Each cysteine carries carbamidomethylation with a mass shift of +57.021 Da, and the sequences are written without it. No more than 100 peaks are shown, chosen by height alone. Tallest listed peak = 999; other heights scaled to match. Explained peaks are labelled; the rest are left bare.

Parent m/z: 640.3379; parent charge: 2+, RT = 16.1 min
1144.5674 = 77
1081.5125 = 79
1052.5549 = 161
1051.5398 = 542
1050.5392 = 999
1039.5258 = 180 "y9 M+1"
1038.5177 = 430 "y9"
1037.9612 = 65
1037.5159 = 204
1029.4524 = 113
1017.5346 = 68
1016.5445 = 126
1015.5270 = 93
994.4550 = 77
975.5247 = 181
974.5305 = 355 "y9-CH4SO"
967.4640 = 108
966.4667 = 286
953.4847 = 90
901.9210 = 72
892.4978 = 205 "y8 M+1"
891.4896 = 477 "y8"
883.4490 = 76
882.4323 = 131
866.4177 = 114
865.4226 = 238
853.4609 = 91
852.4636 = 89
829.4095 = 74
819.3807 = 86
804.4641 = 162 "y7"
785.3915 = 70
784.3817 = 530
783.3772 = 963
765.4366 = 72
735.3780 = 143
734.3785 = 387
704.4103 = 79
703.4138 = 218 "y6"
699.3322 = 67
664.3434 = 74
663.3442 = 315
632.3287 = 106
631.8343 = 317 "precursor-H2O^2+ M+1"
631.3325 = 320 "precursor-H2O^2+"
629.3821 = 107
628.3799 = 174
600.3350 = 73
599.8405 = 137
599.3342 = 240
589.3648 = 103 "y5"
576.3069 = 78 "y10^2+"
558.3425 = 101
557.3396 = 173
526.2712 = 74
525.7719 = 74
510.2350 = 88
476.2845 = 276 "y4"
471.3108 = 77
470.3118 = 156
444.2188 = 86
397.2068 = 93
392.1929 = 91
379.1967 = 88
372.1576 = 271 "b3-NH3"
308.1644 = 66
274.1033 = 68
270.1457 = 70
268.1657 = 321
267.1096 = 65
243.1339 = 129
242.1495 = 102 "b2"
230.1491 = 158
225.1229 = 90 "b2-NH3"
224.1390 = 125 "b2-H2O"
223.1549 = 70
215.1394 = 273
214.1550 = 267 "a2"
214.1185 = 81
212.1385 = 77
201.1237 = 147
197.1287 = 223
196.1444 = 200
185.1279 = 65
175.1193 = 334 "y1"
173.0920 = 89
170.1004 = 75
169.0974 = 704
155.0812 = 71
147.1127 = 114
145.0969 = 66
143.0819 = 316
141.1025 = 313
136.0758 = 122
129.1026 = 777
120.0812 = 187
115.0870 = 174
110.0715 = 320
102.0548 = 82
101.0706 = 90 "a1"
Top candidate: QIM(+15.99)STNISTIR
Match confidence: 99%
Alternative assignments: none
Monoisotopic mass: 1278.6602 Da
Precursor mass error: +0.8 ppm
Explained intensity: 24%
Bonds covered: 8 of 10
Neutral mass: 1278.661 Da
Order not fixed by the main ion series: S8-I10

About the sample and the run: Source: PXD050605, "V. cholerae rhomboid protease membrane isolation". The sample is from Vibrio cholerae O1 biovar El Tor str. N16961. Sample details: strain: N16961; material: membrane fraction; fraction: gel band 10. enzyme=trypsin. Spectra were acquired on Orbitrap Fusion Lumos.